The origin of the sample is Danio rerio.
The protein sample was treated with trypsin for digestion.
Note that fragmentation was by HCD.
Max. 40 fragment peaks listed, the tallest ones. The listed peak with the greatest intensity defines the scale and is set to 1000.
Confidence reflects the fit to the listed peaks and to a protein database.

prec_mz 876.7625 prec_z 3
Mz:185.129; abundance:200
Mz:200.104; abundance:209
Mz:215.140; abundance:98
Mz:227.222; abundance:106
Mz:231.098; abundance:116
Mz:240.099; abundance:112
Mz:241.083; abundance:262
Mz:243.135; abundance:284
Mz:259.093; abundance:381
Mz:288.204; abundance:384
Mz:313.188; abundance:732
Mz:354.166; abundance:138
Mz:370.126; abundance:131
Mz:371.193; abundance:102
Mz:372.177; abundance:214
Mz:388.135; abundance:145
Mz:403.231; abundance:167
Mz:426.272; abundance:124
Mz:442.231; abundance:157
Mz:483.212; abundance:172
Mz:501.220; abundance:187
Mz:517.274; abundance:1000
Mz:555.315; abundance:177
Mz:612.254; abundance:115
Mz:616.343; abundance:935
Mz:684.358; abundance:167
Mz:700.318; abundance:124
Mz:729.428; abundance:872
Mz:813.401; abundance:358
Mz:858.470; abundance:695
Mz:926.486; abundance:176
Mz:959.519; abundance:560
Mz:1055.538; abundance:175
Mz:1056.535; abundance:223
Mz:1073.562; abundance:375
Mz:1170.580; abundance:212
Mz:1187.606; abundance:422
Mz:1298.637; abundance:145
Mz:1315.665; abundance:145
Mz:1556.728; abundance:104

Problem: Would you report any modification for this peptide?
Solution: Modifications to report: none.

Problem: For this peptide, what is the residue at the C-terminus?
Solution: Leucine or isoleucine (L/I).

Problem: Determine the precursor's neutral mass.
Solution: By the relation M = (m/z − 1.00728) × 3, M is 2627.266 Da.

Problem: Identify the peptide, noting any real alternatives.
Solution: IAQLEEELEEEQNNTELVNDRL
Estimated confidence: 99%

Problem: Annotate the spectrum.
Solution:
b2	185.129
internal AQ	200.104
internal LE-CO	215.140
internal TE	231.098
internal EE-H2O	241.083
internal LE	243.135
internal EE	259.093
y2	288.204
b3	313.188
internal LEE-H2O	354.166
internal EEE-H2O	370.126
internal QLE	371.193
internal LEE	372.177
internal EEE	388.135
y3	403.231
b4	426.272
internal AQLE	442.231
internal LEEE	501.220
y4	517.274
b5	555.315
y5	616.343
b6	684.358
y6	729.428
b7	813.401
y7	858.470
b8	926.486
y8	959.519
b9	1055.538
y9-NH3	1056.535
y9	1073.562
y10-NH3	1170.580
y10	1187.606
y11-NH3	1298.637
y11	1315.665
y13-NH3	1556.728